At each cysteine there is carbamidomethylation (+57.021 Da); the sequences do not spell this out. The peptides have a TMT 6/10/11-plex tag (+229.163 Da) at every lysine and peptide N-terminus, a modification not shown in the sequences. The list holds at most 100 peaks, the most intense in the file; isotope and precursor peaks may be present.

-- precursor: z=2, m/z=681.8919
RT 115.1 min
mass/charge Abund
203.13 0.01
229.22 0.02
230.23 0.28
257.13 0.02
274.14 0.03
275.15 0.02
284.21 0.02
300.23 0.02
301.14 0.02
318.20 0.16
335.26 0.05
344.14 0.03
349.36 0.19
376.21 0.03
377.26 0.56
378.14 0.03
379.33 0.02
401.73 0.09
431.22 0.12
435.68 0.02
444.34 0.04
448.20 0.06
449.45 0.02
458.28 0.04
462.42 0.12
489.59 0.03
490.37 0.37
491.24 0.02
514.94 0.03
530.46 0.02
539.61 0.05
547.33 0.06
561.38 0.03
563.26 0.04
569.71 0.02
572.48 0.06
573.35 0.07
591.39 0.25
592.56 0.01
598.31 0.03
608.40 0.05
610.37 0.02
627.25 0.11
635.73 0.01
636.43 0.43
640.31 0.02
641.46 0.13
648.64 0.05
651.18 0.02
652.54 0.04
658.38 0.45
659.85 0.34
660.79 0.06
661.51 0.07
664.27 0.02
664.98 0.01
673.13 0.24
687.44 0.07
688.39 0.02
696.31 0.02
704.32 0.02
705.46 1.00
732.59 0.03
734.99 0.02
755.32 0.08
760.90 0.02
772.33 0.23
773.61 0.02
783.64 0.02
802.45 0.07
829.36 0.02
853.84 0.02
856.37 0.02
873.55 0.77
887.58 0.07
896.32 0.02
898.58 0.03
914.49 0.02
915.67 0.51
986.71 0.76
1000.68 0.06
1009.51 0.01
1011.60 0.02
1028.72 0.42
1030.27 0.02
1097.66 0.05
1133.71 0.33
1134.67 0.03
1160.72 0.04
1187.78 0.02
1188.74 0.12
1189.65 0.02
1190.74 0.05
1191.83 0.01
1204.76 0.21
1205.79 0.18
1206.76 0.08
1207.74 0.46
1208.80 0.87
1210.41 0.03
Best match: FITNPLLCR [secure]
Calculated monoisotopic mass: 1361.7692 Da
Bonds covered: 8 of 8
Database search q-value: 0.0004
Species: Paratrimastix pyriformis
Precursor neutral mass: 1361.769 Da
Residues whose order the peaks leave open: none
Interpreted peaks: y2 = 335.26, y3 = 448.20, y4 = 561.38, y5 = 658.38, y6 = 772.33, y7 = 873.55, y8 = 986.71, b1 = 377.26, b2 = 490.37, b3 = 591.39, b4 = 705.46, b5 = 802.45, b6 = 915.67, b7 = 1028.72, b8 = 1188.74, y2-NH3 = 318.20, y3-NH3 = 431.22, y5-NH3 = 641.46, b3-H2O = 573.35, b4-H2O = 687.44, b6-NH3 = 898.58, a1 = 349.36, a2 = 462.42, a6 = 887.58, a7 = 1000.68, a8 = 1160.72, precursor-H2O++ = 673.13, b1 M+1 = 378.14, b2 M+1 = 491.24, b3 M+1 = 592.56, b8 M+1 = 1189.65

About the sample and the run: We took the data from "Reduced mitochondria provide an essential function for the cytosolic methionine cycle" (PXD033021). Organism(s): Paratrimastix pyriformis. The digest was prepared with trypsin. Instrument: Orbitrap Fusion (fragmentation by CID). Low-resolution MS/MS; allow 0.5 m/z on fragment masses.